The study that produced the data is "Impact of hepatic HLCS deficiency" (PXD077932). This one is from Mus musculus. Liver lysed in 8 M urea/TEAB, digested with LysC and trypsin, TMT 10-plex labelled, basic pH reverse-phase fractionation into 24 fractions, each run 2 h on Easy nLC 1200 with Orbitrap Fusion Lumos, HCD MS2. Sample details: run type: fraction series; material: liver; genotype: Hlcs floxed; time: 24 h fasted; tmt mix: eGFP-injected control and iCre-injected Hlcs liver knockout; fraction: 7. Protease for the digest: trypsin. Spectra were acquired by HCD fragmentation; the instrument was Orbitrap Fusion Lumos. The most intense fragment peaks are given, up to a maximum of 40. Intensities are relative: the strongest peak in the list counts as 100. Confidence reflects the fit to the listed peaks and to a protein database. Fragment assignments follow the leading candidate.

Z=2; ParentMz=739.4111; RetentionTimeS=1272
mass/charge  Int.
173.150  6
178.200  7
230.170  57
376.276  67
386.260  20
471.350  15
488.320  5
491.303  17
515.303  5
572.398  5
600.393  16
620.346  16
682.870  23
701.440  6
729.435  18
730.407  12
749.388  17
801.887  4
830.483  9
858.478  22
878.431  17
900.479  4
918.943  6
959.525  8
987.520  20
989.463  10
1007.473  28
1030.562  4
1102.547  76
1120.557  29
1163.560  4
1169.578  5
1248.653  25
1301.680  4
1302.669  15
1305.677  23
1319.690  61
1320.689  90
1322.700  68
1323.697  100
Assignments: 230.17 [intact tag], 376.28 [y1], 471.35 [b2], 491.30 [y2], 572.40 [a3], 600.39 [b3], 620.35 [y3], 682.87 [y7^2], 701.44 [a4], 729.44 [b4], 730.41 [prec-H2O^2], 749.39 [y4], 830.48 [a5], 858.48 [b5], 878.43 [y5], 959.53 [a6], 987.52 [b6], 989.46 [y6-H2O], 1007.47 [y6], 1102.55 [b7]
Top candidate: LK[TMT6plex]EEEEDK[TMT6plex]
Estimated confidence: 99%
Not ruled out: -
PTMs: a TMT 6/10/11-plex tag on K2 and a TMT 6/10/11-plex tag on K8
Precursor mass error: -0.1 ppm
Source protein: Calreticulin (Calr, P14211)
Taxon: Mus musculus
Precursor neutral mass: 1476.808 Da